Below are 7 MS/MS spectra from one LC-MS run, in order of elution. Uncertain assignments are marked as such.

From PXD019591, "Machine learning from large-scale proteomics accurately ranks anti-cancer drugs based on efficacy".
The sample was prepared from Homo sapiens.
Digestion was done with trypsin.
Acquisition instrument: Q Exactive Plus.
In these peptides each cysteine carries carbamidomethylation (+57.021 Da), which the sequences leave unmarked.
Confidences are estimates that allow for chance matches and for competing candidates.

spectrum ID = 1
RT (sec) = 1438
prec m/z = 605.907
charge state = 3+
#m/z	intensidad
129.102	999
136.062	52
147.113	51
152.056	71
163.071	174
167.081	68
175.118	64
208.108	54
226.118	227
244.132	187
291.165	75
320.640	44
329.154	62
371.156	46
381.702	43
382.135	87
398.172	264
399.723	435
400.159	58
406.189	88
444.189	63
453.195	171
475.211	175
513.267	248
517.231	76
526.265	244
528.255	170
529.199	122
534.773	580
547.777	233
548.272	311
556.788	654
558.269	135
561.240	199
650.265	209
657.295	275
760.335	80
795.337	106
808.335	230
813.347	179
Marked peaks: 163.071 -> y2, 291.165 -> y3, 406.189 -> y4, 650.265 -> y6, 808.335 -> y8, 453.195 -> y9++, 528.255 -> b4, 657.295 -> b5, 329.154 -> b5++, 517.231 -> y5-H2O, 444.189 -> y9-H2O++, 795.337 -> y15-H3PO4++, 320.640 -> b5-NH3++, 813.347 -> b7-H3PO4, 371.156 -> internal-PGTD, 382.135 -> internal-DHE, 400.159 -> internal-FDH, 529.199 -> internal-FDHE
Top hit: KFDHESS(ph)PGTDEDKSG
Match probability: 0.65
Alternatives: KFDHES(ph)SPGTDEDKSG (0.35)

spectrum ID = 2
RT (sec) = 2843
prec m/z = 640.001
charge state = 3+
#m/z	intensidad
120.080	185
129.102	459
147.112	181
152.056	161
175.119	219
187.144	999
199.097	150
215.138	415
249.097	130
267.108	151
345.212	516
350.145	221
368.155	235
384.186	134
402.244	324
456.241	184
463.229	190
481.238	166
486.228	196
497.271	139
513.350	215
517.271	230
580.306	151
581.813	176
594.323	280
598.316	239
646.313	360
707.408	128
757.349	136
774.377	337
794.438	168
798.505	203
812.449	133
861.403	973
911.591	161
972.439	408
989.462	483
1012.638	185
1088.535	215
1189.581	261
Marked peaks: 175.119 -> y1, 402.244 -> y3, 517.271 -> y4, 646.313 -> y5, 774.377 -> y6, 861.403 -> y7, 989.462 -> y8, 1088.535 -> y9, 1189.581 -> y10, 215.138 -> b2, 757.349 -> y6-NH3, 972.439 -> y8-NH3, 486.228 -> y8-H2O++, 456.241 -> b5-H2O, 598.316 -> b7-H2O, 812.449 -> b9-H2O, 187.144 -> a2
Top hit: TLTGTAALTVQSQEDNLR
Match probability: 0.99
Matched intensity: 57%
Bond coverage: 10 of 17
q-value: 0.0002

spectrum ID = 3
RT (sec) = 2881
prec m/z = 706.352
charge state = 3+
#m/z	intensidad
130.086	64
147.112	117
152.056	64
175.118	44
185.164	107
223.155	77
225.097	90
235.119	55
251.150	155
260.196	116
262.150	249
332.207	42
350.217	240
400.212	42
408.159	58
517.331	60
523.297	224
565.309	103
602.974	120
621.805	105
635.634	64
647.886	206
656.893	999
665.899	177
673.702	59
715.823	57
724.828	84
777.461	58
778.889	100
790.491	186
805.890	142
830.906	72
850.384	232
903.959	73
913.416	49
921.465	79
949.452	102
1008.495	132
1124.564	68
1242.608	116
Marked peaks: 147.112 -> y1, 260.196 -> y2, 517.331 -> y5, 635.634 -> y17+++, 350.217 -> b3, 777.461 -> b7, 130.086 -> y1-NH3, 921.465 -> y9-H3PO4, 1008.495 -> y10-H3PO4, 1242.608 -> y12-H3PO4, 621.805 -> y12-H3PO4++, 778.889 -> y15-H3PO4++, 903.959 -> y17-H3PO4++, 332.207 -> b3-H2O, 830.906 -> b16-H3PO4++, 185.164 -> a2
Top hit: VIHLSNLPHSGYS(ph)DSAVLK
Match probability: 0.90
Alternatives: VIHLSNLPHS(ph)GYSDSAVLK (0.05)
Matched intensity: 30%
Bond coverage: 6 of 18

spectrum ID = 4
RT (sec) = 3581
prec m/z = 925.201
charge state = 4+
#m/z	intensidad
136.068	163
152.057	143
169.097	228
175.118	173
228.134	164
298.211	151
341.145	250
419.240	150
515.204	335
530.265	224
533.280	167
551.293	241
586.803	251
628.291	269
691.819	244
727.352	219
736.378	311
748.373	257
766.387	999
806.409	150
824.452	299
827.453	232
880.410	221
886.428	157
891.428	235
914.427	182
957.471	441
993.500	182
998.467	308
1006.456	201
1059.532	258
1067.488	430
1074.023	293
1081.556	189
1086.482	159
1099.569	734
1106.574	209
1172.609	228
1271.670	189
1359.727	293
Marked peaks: 175.118 -> y1, 419.240 -> y3, 766.387 -> y6, 1099.569 -> y9, 736.378 -> y12++, 1006.456 -> y18++, 551.293 -> b5, 891.428 -> b8, 1059.532 -> b10, 530.265 -> b10++, 1172.609 -> b11, 586.803 -> b11++, 1271.670 -> b12, 748.373 -> y6-H2O, 1081.556 -> y9-H2O, 806.409 -> y14-H3PO4++, 957.471 -> y18-H3PO4++, 533.280 -> b5-H2O, 169.097 -> internal-PA, 228.134 -> internal-VQ, 341.145 -> internal-PQD
Top hit: AQHTLPQDPAIVQSSLGSASAS(ph)PFQPHVPYSPFR
Match probability: 0.85
Matched intensity: 57%
Bond coverage: 11 of 33

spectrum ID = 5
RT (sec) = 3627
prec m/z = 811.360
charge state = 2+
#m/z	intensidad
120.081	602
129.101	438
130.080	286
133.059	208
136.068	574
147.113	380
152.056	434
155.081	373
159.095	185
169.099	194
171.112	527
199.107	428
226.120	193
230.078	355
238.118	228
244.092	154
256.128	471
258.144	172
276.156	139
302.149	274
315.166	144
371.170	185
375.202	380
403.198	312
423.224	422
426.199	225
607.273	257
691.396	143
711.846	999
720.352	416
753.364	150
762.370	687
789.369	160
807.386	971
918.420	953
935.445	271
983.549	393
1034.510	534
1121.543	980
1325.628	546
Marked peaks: 147.113 -> y1, 276.156 -> y2, 423.224 -> y3, 199.107 -> b2, 256.128 -> b3, 403.198 -> b4, 129.101 -> y1-H2O, 258.144 -> y2-H2O, 607.273 -> y5-H3PO4, 720.352 -> y6-H3PO4, 807.386 -> y7-H3PO4, 935.445 -> y8-H3PO4, 1034.510 -> y9-H3PO4, 1121.543 -> y10-H3PO4, 1325.628 -> y12-H3PO4, 711.846 -> y13-H3PO4++, 238.118 -> b3-H2O, 171.112 -> a2, 375.202 -> a4, 762.370 -> precursor-H3PO4++, 155.081 -> internal-PG, 302.149 -> internal-PGF, 315.166 -> internal-SVQ, 120.081 -> imm F
Top hit: TPGFSVQSIS(ph)DFEK
Match probability: 0.95
Alternatives: TPGFSVQS(ph)ISDFEK (0.05)
Matched intensity: 70%
Bond coverage: 6 of 13

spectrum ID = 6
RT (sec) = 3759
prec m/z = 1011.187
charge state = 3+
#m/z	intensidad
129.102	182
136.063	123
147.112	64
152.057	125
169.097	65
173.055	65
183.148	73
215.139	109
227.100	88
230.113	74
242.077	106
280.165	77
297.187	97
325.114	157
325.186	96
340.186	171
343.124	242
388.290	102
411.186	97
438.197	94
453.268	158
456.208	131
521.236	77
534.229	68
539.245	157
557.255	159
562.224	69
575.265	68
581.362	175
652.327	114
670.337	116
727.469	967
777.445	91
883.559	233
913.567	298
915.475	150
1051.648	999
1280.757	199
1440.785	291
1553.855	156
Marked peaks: 147.112 -> y1, 388.290 -> y3, 727.469 -> y6, 883.559 -> y8, 1051.648 -> y10, 1280.757 -> y12, 1440.785 -> y13, 1553.855 -> y14, 173.055 -> b2, 575.265 -> b6, 129.102 -> y1-H2O, 242.077 -> b3-H2O, 343.124 -> b4-H2O, 456.208 -> b5-H2O, 557.255 -> b6-H2O, 670.337 -> b7-H2O, 169.097 -> internal-PA, 215.139 -> internal-TL, 227.100 -> internal-PE, 230.113 -> internal-QT, 325.186 -> internal-PAGV, 340.186 -> internal-PEI, 453.268 -> internal-PEIL, 562.224 -> internal-PSS(ph)PI, 581.362 -> internal-PEILK
Top hit: DGSTLTLQTPSS(ph)PILCTQPAGVPEILKK
Match probability: 0.50
Alternatives: DGSTLTLQT(ph)PSSPILCTQPAGVPEILKK (0.25); DGSTLTLQTPS(ph)SPILCTQPAGVPEILKK (0.10)

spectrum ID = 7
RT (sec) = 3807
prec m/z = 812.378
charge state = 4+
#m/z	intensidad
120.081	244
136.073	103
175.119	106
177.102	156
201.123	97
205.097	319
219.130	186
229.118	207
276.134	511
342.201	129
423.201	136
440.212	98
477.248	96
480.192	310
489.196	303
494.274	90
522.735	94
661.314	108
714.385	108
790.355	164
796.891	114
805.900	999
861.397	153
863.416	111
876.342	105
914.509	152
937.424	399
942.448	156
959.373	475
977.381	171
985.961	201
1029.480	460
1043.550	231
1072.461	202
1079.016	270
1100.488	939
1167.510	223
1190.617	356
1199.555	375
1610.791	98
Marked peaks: 175.119 -> y1, 914.509 -> y7, 1043.550 -> y8, 1190.617 -> y9, 1610.791 -> y13, 805.900 -> y13++, 863.416 -> y14++, 942.448 -> y16++, 985.961 -> y17++, 1029.480 -> y18++, 1079.016 -> y19++, 876.342 -> b7, 977.381 -> b8, 489.196 -> b8++, 796.891 -> y13-H2O++, 959.373 -> b8-H2O, 440.212 -> b8-H3PO4++, 480.192 -> b8-H2O++, 1072.461 -> b9-H2O, 120.081 -> imm F
Top hit: RFS(ph)FSGNTLVSSSADPEGHFETPIWIER
Match probability: 0.45
Alternatives: RFSFS(ph)GNTLVSSSADPEGHFETPIWIER (0.40)